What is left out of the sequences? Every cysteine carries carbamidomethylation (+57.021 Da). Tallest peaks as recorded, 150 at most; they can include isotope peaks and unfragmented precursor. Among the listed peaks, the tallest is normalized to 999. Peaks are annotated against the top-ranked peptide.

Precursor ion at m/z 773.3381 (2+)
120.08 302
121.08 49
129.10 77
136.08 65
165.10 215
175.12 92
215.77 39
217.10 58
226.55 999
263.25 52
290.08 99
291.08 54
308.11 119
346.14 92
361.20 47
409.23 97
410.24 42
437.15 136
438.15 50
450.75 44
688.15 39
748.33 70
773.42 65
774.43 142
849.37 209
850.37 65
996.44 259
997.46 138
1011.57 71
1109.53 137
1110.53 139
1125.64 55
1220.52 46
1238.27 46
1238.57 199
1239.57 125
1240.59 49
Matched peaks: 175.12 is y1 | 361.20 is y2 | 748.33 is y5 | 849.37 is y6 | 996.44 is y7 | 1109.53 is y8 | 1238.57 is y9 | 308.11 is b2 | 437.15 is b3 | 120.08 is Imm-F | 121.08 is Imm-F isotope | 438.15 is b3 isotope | 850.37 is y6 isotope | 1110.53 is y8 isotope | 1239.57 is y9 isotope
First choice: FCELFTEEEWR [0.99]
PTMs: only the fixed ones
Elemental formula: C70H96N16O22S
Theoretical neutral mass: 1544.6606 Da
Precursor error: +0.7 ppm
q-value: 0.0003

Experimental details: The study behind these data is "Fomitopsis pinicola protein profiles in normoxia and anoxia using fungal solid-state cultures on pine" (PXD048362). This sample is of Fomitopsis pinicola origin. The peptides come from proteins digested with trypsin. These spectra were measured on Orbitrap Exploris 480.